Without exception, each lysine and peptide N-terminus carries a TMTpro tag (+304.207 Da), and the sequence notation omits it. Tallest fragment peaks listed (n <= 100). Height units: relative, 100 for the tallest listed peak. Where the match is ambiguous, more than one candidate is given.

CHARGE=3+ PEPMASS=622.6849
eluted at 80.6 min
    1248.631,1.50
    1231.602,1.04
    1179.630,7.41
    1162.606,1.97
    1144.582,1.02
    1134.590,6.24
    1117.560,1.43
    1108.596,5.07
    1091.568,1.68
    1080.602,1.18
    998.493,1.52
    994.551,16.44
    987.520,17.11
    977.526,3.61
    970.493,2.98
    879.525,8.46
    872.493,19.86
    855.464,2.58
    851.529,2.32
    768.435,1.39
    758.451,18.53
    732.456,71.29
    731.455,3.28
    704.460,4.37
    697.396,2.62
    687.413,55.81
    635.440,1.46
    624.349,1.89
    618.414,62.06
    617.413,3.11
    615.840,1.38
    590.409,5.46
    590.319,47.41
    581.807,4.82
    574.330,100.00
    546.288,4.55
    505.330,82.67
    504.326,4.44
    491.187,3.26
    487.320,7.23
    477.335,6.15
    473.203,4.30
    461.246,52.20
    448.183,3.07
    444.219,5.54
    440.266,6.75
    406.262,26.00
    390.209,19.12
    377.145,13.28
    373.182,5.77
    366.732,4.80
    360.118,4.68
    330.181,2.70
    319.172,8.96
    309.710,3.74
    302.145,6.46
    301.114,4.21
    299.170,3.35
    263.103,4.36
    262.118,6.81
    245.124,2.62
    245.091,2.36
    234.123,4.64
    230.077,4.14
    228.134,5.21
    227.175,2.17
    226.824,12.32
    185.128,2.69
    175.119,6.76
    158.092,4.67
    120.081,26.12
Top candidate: TVINFDNAIIAAGSR (high)
Calculated monoisotopic mass: 1865.0332 Da
Explained intensity: 85%
Backbone bonds with an ion: 13 of 14
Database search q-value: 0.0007
Order not fixed by the main ion series: G13-S14
Explained peaks: F immonium 120.081 | y1-NH3 158.092 | y1 175.119 | int. AI 185.128 | int. II 227.175 | int. IN 228.134 | int. DN 230.077 | int. NF-CO 234.123 | y2-NH3 245.124 | int. NF 262.118 | int. FD 263.103 | int. NAI 299.170 | int. DNA 301.114 | y3-NH3 302.145 | y3 319.172 | y4-NH3 373.182 | int. NFD 377.145 | y4 390.209 | b1 406.262 | y5-NH3 444.219 | int. FDNA 448.183 | y5 461.246 | a2 477.335 | b2-H2O 487.320 | int. NFDN 491.187 | b2 505.330 | y6 574.330 | b3 618.414 | y7 687.413 | a4 704.460 | b4 732.456 | y8 758.451 | a5 851.529 | y9-NH3 855.464 | y9 872.493 | b5 879.525 | y10-NH3 970.493 | b6-NH3 977.526 | y10 987.520 | b6 994.551 | a7 1080.602 | b7-NH3 1091.568 | b7 1108.596 | y11-NH3 1117.560 | y11 1134.590 | b8-NH3 1162.606 | b8 1179.630 | y12-NH3 1231.602 | y12 1248.631

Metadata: Cleavage enzyme: trypsin. What were the spectra measured on? Orbitrap Fusion Lumos.